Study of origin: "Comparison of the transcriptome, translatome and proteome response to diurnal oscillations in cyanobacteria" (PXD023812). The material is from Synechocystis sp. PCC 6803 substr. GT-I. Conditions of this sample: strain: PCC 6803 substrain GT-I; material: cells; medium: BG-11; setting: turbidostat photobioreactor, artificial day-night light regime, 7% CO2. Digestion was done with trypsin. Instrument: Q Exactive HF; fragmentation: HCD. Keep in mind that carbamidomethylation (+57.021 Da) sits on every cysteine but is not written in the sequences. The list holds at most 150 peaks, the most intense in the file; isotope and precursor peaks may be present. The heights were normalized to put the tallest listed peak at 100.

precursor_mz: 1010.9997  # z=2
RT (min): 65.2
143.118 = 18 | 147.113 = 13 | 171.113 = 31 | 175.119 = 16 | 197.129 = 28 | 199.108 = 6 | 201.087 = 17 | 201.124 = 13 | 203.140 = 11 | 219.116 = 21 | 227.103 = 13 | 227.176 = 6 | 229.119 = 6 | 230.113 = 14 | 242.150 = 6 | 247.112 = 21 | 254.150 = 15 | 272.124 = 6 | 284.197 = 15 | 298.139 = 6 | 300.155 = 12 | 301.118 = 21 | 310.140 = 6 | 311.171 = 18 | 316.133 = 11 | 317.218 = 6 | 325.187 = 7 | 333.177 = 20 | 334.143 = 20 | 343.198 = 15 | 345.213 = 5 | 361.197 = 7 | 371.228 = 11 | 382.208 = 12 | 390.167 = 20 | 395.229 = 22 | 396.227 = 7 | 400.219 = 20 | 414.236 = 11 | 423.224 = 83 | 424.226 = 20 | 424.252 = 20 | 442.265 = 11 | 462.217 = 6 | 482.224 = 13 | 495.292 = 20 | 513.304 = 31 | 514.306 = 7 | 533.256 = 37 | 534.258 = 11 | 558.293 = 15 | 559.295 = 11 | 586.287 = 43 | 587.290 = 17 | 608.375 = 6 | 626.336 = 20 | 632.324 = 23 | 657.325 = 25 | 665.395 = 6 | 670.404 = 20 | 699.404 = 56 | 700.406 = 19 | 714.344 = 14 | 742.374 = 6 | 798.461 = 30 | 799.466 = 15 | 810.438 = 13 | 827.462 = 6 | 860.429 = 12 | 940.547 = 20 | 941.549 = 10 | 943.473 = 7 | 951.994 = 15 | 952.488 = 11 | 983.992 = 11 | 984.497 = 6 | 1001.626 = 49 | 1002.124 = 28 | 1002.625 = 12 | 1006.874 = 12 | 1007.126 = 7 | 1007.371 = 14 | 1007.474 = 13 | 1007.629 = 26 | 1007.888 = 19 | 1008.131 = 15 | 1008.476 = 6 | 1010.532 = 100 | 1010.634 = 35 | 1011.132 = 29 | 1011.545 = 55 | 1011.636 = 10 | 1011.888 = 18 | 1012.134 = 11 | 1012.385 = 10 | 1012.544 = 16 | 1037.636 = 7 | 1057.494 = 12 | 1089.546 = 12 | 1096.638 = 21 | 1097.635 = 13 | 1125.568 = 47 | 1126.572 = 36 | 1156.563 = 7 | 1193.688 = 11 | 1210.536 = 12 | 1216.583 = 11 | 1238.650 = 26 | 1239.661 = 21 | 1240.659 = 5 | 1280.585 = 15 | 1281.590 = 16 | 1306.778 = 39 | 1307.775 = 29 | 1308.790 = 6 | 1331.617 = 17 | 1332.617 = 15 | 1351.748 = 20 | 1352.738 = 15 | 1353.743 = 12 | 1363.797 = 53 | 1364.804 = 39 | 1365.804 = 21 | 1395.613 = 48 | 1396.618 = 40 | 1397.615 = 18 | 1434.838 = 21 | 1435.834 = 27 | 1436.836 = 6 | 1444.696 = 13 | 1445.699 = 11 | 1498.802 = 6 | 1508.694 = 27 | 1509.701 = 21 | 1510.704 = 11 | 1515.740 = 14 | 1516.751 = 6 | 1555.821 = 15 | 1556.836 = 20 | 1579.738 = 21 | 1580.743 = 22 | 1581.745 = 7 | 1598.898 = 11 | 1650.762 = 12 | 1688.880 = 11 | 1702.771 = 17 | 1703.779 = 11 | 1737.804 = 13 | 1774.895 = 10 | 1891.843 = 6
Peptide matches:
1. AVISAAIDCIM[Oxidation]EVVAEGEK - 99%
Chemical formula: C85H145N21O31S2; Calculated mass: 2019.9857 Da; Backbone bonds with an ion: 14 of 18; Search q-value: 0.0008; From protein: DNA-binding protein HU (hup, P73418); Species: Synechocystis sp.; Measured neutral mass: 2019.985 Da; Specificity: one end was not made by the enzyme
Annotation: [(147.113, "y1"), (333.177, "y3"), (462.217, "y4"), (533.256, "y5"), (632.324, "y6"), (860.429, "y8"), (1007.474, "y9"), (1280.585, "y11"), (1395.613, "y12"), (1508.694, "y13"), (1579.738, "y14"), (1650.762, "y15"), (1737.804, "y16"), (171.113, "b2"), (284.197, "b3"), (371.228, "b4"), (442.265, "b5"), (513.304, "b6"), (943.473, "y9-CH4SO"), (1216.583, "y11-CH4SO"), (1331.617, "y12-CH4SO"), (1444.696, "y13-CH4SO"), (1515.740, "y14-CH4SO"), (424.252, "b5-H2O"), (495.292, "b6-H2O"), (608.375, "b7-H2O"), (143.118, "a2"), (230.113, "internal-SAA"), (300.155, "internal-AID"), (343.198, "internal-ISAA"), (390.167, "internal-IM[Oxidation]E"), (514.306, "b6 13C"), (534.258, "y5 13C"), (1281.590, "y11 13C"), (1332.617, "y12-CH4SO 13C"), (1396.618, "y12 13C"), (1397.615, "y12 13C2"), (1445.699, "y13-CH4SO 13C"), (1509.701, "y13 13C"), (1510.704, "y13 13C2"), (1516.751, "y14-CH4SO 13C"), (1580.743, "y14 13C"), (1581.745, "y14 13C2")]